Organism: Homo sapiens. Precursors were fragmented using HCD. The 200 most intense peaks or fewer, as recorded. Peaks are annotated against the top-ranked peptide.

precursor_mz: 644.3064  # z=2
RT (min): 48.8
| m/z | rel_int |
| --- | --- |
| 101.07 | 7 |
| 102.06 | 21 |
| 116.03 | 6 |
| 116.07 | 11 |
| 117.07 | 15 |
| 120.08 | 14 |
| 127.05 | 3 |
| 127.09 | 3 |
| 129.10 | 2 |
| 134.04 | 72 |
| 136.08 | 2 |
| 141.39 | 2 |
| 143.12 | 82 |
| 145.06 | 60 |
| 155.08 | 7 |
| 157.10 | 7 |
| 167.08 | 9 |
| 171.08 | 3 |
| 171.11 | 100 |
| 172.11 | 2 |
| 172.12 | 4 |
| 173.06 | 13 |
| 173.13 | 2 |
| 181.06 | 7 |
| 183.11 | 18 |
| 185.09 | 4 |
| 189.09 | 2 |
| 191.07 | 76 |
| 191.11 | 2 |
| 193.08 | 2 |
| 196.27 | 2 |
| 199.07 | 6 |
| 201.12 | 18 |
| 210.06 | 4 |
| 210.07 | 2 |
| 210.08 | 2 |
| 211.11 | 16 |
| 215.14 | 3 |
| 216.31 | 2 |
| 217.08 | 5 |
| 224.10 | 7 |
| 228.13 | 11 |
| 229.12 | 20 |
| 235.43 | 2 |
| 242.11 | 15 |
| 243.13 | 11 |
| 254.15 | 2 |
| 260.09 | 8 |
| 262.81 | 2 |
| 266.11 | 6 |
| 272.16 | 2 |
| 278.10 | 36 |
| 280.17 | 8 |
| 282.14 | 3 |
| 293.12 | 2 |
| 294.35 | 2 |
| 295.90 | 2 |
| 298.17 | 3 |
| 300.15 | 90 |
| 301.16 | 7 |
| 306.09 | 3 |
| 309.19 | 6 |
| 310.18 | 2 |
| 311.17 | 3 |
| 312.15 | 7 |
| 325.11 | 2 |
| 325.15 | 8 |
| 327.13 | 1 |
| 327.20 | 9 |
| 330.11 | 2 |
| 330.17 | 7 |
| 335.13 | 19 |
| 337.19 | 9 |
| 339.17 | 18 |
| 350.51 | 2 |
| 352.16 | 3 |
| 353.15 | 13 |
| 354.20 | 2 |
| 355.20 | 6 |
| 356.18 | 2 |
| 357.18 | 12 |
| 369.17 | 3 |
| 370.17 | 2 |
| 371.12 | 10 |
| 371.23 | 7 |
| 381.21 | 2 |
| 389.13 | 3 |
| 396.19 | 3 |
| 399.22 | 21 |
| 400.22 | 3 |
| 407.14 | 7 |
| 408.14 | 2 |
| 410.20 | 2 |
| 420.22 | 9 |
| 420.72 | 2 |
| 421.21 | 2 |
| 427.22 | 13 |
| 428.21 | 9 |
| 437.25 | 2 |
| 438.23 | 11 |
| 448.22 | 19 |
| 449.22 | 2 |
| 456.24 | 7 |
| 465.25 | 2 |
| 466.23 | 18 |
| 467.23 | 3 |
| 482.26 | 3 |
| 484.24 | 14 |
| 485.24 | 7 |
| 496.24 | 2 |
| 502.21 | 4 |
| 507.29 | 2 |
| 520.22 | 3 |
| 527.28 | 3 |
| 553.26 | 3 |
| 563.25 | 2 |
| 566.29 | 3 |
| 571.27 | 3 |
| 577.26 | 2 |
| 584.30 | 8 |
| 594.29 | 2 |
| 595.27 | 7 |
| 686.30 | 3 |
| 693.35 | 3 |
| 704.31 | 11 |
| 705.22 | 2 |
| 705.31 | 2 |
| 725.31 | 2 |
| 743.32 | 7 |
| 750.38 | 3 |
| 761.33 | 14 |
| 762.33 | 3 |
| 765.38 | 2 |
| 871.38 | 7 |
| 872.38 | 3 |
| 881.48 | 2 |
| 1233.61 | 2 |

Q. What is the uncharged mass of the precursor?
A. Subtract 1.00728 from the m/z and multiply the result by 2: 1286.598 Da.

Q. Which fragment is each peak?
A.
| m/z | ion |
|---|---|
| 134.04 | y1 +D |
| 191.07 | y2 +G |
| 278.10 | y3 +S |
| 407.14 | y4 +E |
| 520.22 | y5 +L |
| 704.31 | y7 +PS |
| 761.33 | y8 +G |
| 171.11 | b2 +AV |
| 300.15 | b3 +E |
| 399.22 | b4 +V |
| 527.28 | b5 +Q |
| 584.30 | b6 +G |
| 116.03 | y1-H2O |
| 173.06 | y2-H2O |
| 260.09 | y3-H2O |
| 389.13 | y4-H2O |
| 502.21 | y5-H2O |
| 686.30 | y7-H2O |
| 743.32 | y8-H2O |
| 871.38 | y9-H2O |
| 282.14 | b3-H2O |
| 381.21 | b4-H2O |
| 566.29 | b6-H2O |
| 750.38 | b8-H2O |
| 143.12 | a2 |
| 272.16 | a3 |
| 371.23 | a4 |
| 117.07 | int. SG-CO |
| 127.05 | int. SG-H2O |
| 127.09 | int. GP-CO |
| 145.06 | int. SG |
| 155.08 | int. GP |
| 157.10 | int. PS-CO |
| 167.08 | int. PS-H2O |
| 173.13 | int. SL-CO |
| 183.11 | int. SL-H2O |
| 185.09 | int. PS |
| 189.09 | int. ES-CO |
| 199.07 | int. ES-H2O |
| 201.12 | int. SL |
| 211.11 | int. VE-H2O |
| 215.14 | int. LE-CO |
| 217.08 | int. ES |
| 224.10 | int. GPS-H2O |
| 228.13 | int. VQ |
| 229.12 | int. VE |
| 242.11 | int. GPS |
| 243.13 | int. LE |
| 280.17 | int. PSL-H2O |
| 298.17 | int. PSL |
| 312.15 | int. SLE-H2O |
| 330.17 | int. SLE |
| 339.17 | int. EVQ-H2O |
| 355.20 | int. GPSL |
| 357.18 | int. EVQ |
| 370.17 | int. QGPS |
| 427.22 | int. PSLE |
| 456.24 | int. VEVQ |
| 571.27 | int. PSLESG |
| 101.07 | immonium Q |
| 102.06 | immonium E |
| 172.12 | b2 isotope |
| 301.16 | b3 isotope |
| 400.22 | b4 isotope |
| 408.14 | y4 isotope |
| 705.31 | y7 isotope |
| 762.33 | y8 isotope |
| 872.38 | y9-H2O isotope |

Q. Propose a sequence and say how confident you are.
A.
1) AVEVQGPSLESGD 99%